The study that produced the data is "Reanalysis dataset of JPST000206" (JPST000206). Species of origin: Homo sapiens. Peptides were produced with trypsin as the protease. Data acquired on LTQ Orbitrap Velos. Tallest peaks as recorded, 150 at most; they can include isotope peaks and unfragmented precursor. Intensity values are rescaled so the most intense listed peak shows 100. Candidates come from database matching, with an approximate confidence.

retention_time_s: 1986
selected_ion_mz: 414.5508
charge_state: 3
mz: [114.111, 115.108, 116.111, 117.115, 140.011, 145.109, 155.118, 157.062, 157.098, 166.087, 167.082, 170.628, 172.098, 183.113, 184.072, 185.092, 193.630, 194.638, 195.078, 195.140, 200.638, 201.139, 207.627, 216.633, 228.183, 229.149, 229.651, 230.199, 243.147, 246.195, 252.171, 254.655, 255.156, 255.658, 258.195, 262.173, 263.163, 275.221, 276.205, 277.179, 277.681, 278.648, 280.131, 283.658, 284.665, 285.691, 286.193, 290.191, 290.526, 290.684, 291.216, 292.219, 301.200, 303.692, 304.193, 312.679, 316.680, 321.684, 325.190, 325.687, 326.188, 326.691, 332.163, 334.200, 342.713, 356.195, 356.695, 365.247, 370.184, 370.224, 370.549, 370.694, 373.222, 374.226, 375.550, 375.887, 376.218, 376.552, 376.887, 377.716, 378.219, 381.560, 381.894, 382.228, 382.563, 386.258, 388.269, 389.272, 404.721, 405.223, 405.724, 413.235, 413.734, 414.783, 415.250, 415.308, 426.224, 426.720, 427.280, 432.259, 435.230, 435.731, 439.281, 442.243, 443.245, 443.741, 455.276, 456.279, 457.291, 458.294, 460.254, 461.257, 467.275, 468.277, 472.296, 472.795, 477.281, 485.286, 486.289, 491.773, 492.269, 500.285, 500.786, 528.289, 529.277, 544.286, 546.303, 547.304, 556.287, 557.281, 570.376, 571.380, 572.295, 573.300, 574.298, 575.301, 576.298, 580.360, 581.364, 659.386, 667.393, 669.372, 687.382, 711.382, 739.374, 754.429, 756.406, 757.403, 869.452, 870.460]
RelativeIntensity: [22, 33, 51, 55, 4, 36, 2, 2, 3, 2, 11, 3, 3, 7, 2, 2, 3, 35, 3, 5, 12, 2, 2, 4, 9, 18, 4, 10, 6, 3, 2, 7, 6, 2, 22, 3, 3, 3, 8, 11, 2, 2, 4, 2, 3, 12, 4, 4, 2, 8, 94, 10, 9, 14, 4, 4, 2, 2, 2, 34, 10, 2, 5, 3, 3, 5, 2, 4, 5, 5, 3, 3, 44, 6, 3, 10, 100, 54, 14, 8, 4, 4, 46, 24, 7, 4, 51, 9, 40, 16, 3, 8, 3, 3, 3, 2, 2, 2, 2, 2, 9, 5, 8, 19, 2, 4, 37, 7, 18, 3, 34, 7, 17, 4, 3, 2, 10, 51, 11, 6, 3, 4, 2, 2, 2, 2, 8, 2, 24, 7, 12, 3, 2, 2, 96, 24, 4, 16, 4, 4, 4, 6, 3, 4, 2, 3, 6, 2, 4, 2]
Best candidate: (+144.10)-IDSNIS(+79.97)PK(+144.10)
Probability: 0.99
Modified residues: an iTRAQ 4-plex tag on the N-terminus, phosphorylation on S6 and an iTRAQ 4-plex tag on K8; Calculated monoisotopic mass: 1240.6308 Da; Mass error: -0.2 ppm; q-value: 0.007; From protein: ESF1 homolog (ESF1, Q9H501); Residues: 148-155
Interpreted peaks:
| m/z | ion |
|---|---|
| 291.216 | y1 |
| 388.269 | y2 |
| 194.638 | y2^2 |
| 258.195 | b1 |
| 373.222 | b2 |
| 460.254 | b3 |
| 574.298 | b4 |
| 687.382 | b5 |
| 457.291 | y3-H3PO4 |
| 229.149 | y3-H3PO4^2 |
| 570.376 | y4-H3PO4 |
| 285.691 | y4-H3PO4^2 |
| 342.713 | y5-H3PO4^2 |
| 443.741 | y7-H3PO4^2 |
| 442.243 | b3-H2O |
| 556.287 | b4-H2O |
| 669.372 | b5-H2O |
| 756.406 | b6-H3PO4 |
| 230.199 | a1 |
| 432.259 | a3 |
| 546.303 | a4 |
| 659.386 | a5 |
| 381.894 | precursor-H3PO4^3 |
| 145.109 | cleaved tag |
| 114.111 | reporter |
| 115.108 | reporter |
| 116.111 | reporter |
| 117.115 | reporter |
| 195.140 | y2^2 13C |
| 229.651 | y3-H3PO4^2 13C |
| 286.193 | y4-H3PO4^2 13C |
| 292.219 | y1 13C |
| 374.226 | b2 13C |
| 382.228 | precursor-H3PO4^3 13C |
| 382.563 | precursor-H3PO4^3 13C2 |
| 389.272 | y2 13C |
| 443.245 | b3-H2O 13C |
| 458.294 | y3-H3PO4 13C |
| 461.257 | b3 13C |
| 547.304 | a4 13C |
| 557.281 | b4-H2O 13C |
| 571.380 | y4-H3PO4 13C |
| 575.301 | b4 13C |
| 576.298 | b4 13C2 |
| 757.403 | b6-H3PO4 13C |